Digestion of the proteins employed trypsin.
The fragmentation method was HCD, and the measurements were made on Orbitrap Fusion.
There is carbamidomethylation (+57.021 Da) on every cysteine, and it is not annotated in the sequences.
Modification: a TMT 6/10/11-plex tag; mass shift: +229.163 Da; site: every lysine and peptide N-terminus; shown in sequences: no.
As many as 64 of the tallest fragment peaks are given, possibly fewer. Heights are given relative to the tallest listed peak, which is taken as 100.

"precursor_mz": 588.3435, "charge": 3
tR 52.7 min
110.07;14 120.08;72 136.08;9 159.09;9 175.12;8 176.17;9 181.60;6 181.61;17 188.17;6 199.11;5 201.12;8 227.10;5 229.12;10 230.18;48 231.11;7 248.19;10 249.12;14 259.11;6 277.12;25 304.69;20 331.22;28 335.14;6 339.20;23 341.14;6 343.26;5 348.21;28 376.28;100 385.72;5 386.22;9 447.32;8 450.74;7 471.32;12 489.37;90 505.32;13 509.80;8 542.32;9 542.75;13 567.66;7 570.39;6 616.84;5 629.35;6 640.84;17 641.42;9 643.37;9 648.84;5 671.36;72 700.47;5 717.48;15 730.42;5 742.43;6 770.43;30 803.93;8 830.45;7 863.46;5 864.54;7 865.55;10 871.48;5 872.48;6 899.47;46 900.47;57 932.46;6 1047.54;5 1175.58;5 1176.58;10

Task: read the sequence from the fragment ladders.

Precursor: m/z 588.3435; charge: 3+; neutral mass: 1762.009 Da.

Beginning at water plus a proton (19.018), read the y ions from the C-terminus:
y1 376.28: +357.26 = K(+229.16)
y2 489.37: +113.09 = L/I
y4 717.48: +228.11 = a gap that fits D + L/I, or E + V, or M + P (order open)
y5 864.54: +147.06 = F
MH+ - last y ion: 898.48 = residues left unassigned

b series, read from the N-terminus, beginning at a proton (1.007):
b1 331.22: +330.21 = T with the terminal +229.16
b ion 542.32: +211.10 = a gap that fits N + P (order open)
b ion 671.36: +129.04 = E
b ion 770.43: +99.07 = V
b ion 899.47: +129.04 = E
b ion 1175.58: +276.11 = a gap that fits E + F (order open)
Step from the last b ion to MH+ less water: 569.43 = residues left unassigned

Across the two ladders, b 1175.58 to the complement of y 717.48: 129.04 = E
Across the two ladders, b 1175.58 to the complement of y 489.37: 99.07 = V

Result: T[211.10]EVEFEVLK, incomplete where a mass is shown. Any L could be I.

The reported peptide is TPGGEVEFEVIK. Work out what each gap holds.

The gap of 211.10 is PGG, calculated 211.096.
Calculated mass 1761.992 Da; observed 1762.009 Da.

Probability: 0.99
Labelled peaks:
mz,ion
120.08,imm F
201.12,internal-EV-CO
229.12,internal-EV
249.12,internal-EF-CO
259.11,internal-EF-H2O
277.12,internal-EF
331.22,b1
376.28,y1
489.37,y2
542.32,b4
643.37,a5
671.36,b5
717.48,y4
742.43,a6
770.43,b6
864.54,y5
871.48,a7
899.47,b7
1175.58,b9